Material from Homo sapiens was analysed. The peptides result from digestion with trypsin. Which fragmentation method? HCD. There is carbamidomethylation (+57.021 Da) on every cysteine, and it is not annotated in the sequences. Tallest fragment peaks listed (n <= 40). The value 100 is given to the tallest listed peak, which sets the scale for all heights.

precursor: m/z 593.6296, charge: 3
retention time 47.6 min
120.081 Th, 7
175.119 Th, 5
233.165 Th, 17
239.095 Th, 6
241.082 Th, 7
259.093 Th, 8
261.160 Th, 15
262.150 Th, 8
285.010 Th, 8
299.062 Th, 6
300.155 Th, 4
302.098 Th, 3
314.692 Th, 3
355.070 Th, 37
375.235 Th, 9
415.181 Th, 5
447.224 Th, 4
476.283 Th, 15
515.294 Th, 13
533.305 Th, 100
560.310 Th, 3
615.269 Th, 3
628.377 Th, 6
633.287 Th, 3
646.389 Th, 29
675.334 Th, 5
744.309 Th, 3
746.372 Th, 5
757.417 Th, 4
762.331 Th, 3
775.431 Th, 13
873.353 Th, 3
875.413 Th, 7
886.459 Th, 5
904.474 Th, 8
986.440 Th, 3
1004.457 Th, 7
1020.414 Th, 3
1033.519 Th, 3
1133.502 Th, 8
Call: IFLGEDAEEEIGTLSR [confident]
Molecular formula: C77H123N19O29 | Monoisotopic mass: 1777.8734 Da | Error: -3.6 ppm | Bond coverage: 12 of 15 | Taxon: Homo sapiens | Residues whose order the peaks leave open: I1-F2, L3-E5
Assigned peaks: y5 = 533.305; y6 = 646.389; a2 = 233.165; y4 = 476.283; b2 = 261.160; y5-H2O = 515.294; y7 = 775.431; y3 = 375.235; y2 = 262.150; y8 = 904.474; internal EE = 259.093; b10 = 1133.502; b9 = 1004.457; b8 = 875.413; imm(F) = 120.081; internal EE-H2O = 241.082; y6-H2O = 628.377; y1 = 175.119; y8-H2O = 886.459; b6 = 675.334; internal LGED = 415.181; b7 = 746.372; y7-H2O = 757.417; internal LGE = 300.155; internal FLGE = 447.224; internal GED = 302.098; b5 = 560.310; b9-H2O = 986.440; y6-H2O^2 = 314.692; y9 = 1033.519